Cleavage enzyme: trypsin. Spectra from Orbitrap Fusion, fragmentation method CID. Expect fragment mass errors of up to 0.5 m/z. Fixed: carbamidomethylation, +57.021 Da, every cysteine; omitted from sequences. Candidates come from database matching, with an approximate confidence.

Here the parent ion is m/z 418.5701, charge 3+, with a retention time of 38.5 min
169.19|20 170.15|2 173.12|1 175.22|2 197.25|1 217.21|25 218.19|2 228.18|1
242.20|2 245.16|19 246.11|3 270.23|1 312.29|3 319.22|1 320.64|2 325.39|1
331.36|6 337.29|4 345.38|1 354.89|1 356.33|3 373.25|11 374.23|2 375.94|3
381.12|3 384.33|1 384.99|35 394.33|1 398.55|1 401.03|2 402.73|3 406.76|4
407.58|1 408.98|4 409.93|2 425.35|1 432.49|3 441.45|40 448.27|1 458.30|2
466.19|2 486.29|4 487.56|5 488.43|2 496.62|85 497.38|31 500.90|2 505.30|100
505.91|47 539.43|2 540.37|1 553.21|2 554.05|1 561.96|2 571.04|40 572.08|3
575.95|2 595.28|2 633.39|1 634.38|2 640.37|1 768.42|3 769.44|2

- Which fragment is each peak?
  y2 +HR (312.29), y5(2+) +TNL (320.64), y7 +GA (768.42), y7(2+) (384.99), y8(2+) +I (441.45), y9(2+) +Q (505.30), y10(2+) +M (571.04), b2 +LM (245.16), b3 +Q (373.25), b4 +I (486.29), a2 (217.21), b3+i (374.23), y7+i (769.44)

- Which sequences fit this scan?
  LMQIGATNLHR
Certainty: secure

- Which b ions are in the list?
  b2, b3 and b4.

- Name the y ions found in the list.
  y2, y5, y7, y8, y9 and y10.

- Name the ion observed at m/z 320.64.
  Peak m/z 320.64 -> y5(2+): the last 5 residues (TNLHR), charge 2+.